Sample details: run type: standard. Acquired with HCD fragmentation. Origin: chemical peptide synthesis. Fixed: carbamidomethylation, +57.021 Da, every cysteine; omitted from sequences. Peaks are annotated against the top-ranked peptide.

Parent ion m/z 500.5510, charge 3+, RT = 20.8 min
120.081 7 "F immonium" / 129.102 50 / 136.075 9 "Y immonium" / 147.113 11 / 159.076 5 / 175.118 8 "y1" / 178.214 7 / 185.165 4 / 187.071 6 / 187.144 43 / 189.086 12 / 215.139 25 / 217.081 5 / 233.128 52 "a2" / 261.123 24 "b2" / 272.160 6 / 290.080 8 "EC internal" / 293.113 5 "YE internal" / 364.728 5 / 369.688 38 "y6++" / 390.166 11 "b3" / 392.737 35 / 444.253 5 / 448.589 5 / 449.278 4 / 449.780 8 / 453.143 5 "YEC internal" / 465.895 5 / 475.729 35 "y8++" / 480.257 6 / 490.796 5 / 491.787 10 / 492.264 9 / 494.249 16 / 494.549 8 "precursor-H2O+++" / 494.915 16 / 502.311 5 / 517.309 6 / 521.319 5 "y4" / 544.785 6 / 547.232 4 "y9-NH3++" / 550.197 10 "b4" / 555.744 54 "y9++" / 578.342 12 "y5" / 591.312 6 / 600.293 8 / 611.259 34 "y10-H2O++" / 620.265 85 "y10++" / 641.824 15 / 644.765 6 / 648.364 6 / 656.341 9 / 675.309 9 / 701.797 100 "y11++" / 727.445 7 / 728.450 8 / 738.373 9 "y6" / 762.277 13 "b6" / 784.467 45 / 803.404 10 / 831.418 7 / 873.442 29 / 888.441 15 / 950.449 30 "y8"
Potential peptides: {"PYECPDCGKAFR": "99%"}
PTMs: only the fixed ones
Formula: C64H94N18O20S2
Explained intensity: 53%
Bond coverage: 8 of 11
Neutral mass: 1498.631 Da
Order taken from the database: P5-D6, K9-F11